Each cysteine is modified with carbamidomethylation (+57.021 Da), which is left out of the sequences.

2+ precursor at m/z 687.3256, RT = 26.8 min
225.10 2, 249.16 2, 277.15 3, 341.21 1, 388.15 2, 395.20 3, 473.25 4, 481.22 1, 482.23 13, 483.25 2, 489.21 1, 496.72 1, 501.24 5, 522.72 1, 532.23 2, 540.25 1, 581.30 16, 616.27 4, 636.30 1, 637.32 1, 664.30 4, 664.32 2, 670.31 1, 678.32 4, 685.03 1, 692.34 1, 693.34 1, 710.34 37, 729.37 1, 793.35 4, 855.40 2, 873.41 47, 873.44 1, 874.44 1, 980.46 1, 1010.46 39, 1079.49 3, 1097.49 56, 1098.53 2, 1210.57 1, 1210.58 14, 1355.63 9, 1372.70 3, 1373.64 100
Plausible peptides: {"YISHYEVSYGR": 0.99}
Mods: none; Precursor mass error: -3.3 ppm; Matched intensity: 90%; Bonds covered: 8 of 10; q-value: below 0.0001; Protein match: Complement C4B (Chido/Rodgers blood group) (c4b, A0A8D0CMF4); Position in protein: 1478-1488; Precursor neutral mass: 1372.637 Da; Residues the ladder does not order: Y9-R11
Fragment ions: int(SH) 225.10 | a2 249.16 | b2 277.15 | y3 395.20 | a4 473.25 | b8-H2O++ 481.22 | y4 482.23 | b4 501.24 | y9-H2O++ 540.25 | y5 581.30 | b5 664.30 | prec-H2O++ 678.32 | y6-H2O 692.34 | y6 710.34 | b6 793.35 | y7-H2O 855.40 | y7 873.41 | y8 1010.46 | y9-H2O 1079.49 | y9 1097.49 | y10 1210.58 | prec 1373.64

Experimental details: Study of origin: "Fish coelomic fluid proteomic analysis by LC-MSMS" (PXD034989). Proteins were subjected to digestion with trypsin. Instrument = timsTOF Pro.